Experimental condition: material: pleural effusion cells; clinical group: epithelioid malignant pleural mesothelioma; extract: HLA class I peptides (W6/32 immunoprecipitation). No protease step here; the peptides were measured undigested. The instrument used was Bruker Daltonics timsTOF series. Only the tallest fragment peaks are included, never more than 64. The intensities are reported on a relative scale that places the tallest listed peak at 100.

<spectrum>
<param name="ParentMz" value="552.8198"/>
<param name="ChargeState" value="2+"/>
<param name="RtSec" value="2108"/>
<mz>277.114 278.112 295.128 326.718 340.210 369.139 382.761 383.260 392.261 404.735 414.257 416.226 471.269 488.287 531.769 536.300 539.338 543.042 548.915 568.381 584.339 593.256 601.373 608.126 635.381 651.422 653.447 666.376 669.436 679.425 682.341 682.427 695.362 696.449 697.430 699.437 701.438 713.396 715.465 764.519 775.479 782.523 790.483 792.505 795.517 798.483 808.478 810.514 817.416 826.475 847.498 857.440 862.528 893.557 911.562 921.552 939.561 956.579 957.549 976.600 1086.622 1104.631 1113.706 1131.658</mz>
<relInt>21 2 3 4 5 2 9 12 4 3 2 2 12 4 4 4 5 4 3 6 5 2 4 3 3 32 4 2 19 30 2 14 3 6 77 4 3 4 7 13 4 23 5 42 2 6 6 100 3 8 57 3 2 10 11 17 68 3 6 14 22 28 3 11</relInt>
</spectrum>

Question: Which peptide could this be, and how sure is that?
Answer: EKGRLIIEF (0.99)

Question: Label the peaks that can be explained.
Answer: y2-H2O (277.114); y2-H2O+i (278.112); y2 (295.128); b6-H2O²⁺ (340.210); b4 (471.269); y8²⁺ (488.287); b5 (584.339); a6 (669.436); b6-H2O (679.425); b6 (697.430); a7 (782.523); y6 (790.483); b7-H2O (792.505); b7 (810.514); y7 (847.498); a8 (911.562); b8-H2O (921.552); b8 (939.561); p (1104.631)

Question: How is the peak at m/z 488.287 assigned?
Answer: The ion observed at m/z 488.287 is y8²⁺. It represents the last 8 residues (KGRLIIEF), charge 2+.

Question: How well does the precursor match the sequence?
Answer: Against the calculated m/z of 552.8242, the error is -8.0 ppm.

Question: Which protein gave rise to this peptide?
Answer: DnaJ homolog subfamily A member 1 (DNAJA1, P31689), residues 316 to 324.

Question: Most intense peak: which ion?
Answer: The annotation at m/z 810.514 is b7, which stands for the first 7 residues (EKGRLII), charge 1+.